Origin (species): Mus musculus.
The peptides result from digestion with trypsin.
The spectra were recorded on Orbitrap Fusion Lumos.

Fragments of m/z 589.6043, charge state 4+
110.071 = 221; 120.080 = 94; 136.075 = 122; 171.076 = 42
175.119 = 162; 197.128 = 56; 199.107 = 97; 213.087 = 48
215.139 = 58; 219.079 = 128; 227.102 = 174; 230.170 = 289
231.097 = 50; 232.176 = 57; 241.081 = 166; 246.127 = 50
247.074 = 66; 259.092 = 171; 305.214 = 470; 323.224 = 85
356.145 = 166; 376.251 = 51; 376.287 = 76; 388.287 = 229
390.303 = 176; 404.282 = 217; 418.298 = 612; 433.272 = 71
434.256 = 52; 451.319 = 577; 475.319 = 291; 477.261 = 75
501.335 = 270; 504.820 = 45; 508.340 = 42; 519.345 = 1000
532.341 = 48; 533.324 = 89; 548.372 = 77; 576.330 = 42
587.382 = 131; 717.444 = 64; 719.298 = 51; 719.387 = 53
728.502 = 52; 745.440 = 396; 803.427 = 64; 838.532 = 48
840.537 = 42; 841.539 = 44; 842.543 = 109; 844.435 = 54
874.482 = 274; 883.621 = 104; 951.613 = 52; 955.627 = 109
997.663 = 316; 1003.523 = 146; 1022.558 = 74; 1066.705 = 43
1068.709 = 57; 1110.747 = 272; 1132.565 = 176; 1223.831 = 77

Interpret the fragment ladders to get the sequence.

The uncharged mass of the precursor at m/z 589.6043 (4+) is 2354.388 Da.

With water plus a proton (19.018) as the starting point, the y ladder from the C-terminus reads:
y1 451.319: +432.301 = K(+304.21)
y2 883.621: +432.302 = K(+304.21)
y3 997.663: +114.042 = N
y4 1110.747: +113.084 = L/I
y5 1223.831: +113.084 = L/I
Intact peptide (MH+) less the final y ion: 1131.56 = an unresolved gap

Take a proton (1.007) as the start and read the b series from the N-terminus:
b1 418.298: +417.291 = L/I with the terminal +304.21
b2 519.345: +101.047 = T
b4 745.440: +226.095 = tentatively E + P, order unknown
b5 874.482: +129.042 = E
b6 1003.523: +129.041 = E
b7 1132.565: +129.042 = E

Reading, N- to C-terminus: [TMTpro]-LT<gap 226.095>EEELLNK[TMTpro]K[TMTpro] (unresolved stretches are given as masses). Mass does not tell L from I, so L stands for either.

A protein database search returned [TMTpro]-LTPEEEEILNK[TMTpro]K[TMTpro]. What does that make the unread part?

The gap of 226.095 is PE, calculated 226.095.
Peptide mass: 2354.388 Da (calculated).

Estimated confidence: 99%
Ions assigned: {"199.107": "internal TP", "227.102": "internal PE", "231.097": "internal EE-CO", "241.081": "internal EE-H2O", "259.092": "internal EE", "305.214": "tag ion", "356.145": "internal PEE", "390.303": "a1", "418.298": "b1", "451.319": "y1", "501.335": "b2-H2O", "519.345": "b2", "717.444": "a4", "745.440": "b4", "874.482": "b5", "883.621": "y2", "997.663": "y3", "1003.523": "b6", "1110.747": "y4", "1132.565": "b7", "1223.831": "y5"}